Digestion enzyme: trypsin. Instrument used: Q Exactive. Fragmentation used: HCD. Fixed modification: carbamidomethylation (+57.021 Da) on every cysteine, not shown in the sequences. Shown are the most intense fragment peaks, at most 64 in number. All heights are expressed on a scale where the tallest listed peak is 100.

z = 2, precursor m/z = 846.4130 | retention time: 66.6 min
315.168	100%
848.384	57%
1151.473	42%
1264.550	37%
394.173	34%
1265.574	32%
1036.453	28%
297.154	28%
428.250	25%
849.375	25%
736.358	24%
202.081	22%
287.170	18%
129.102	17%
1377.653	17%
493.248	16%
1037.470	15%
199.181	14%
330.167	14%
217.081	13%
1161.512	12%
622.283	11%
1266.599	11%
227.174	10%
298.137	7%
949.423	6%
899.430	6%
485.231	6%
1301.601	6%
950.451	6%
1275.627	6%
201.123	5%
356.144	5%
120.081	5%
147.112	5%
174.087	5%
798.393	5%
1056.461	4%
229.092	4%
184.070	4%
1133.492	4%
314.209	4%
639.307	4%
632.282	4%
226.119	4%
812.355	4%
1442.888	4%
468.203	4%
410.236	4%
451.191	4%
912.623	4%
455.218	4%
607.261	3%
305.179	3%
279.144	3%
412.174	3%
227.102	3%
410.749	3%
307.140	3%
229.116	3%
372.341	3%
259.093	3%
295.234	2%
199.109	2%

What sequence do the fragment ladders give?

A precursor at m/z 846.4130 with charge 2+ means a neutral mass of 1690.811 Da.

For the y series, read from the C-terminus and start from water plus a proton (19.018):
y1 147.112: +128.094 = K
y2 307.140: +160.028 = C(+57.02)
y3 394.173: +87.033 = S
y4 493.248: +99.075 = V
y5 622.283: +129.035 = E
y7 848.384: +226.101 = possibly E + P (order not shown)
y8 949.423: +101.039 = T
y9 1036.453: +87.030 = S
y10 1151.473: +115.020 = D
y11 1264.550: +113.077 = L/I
y12 1377.653: +113.103 = L/I
Last y ion to whole peptide (MH+): 314.17 = possibly K + W (order not shown)

Reading from the N-terminal end, the b series starts at a proton (1.007):
b2 202.081: +201.074 = possibly N + S (order not shown)
b3 315.168: +113.087 = L/I
b4 428.250: +113.082 = L/I

From these steps alone: [201.074]LLLDST[226.101]EVSCK. L is written for L/I.

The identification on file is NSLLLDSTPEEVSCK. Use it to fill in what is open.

- NS: calculated 201.075, observed 201.074
- PE: calculated 226.095, observed 226.101
The whole peptide comes to 1690.808 Da, against 1690.811 measured.

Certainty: near certain, 99%
Peak labels: 129.10 y1-H2O; 147.11 y1; 174.09 a2; 184.07 b2-H2O; 199.18 int LL-CO; 201.12 int SL; 202.08 b2; 227.10 int PE; 227.17 int LL; 229.12 int LD; 259.09 int EE; 287.17 a3; 297.15 b3-H2O; 298.14 b3-NH3; 307.14 y2; 315.17 b3; 356.14 int PEE; 394.17 y3; 410.24 b4-H2O; 428.25 b4; 493.25 y4; 622.28 y5; 848.38 y7; 949.42 y8; 1036.45 y9; 1133.49 y10-H2O; 1151.47 y10; 1264.55 y11; 1377.65 y12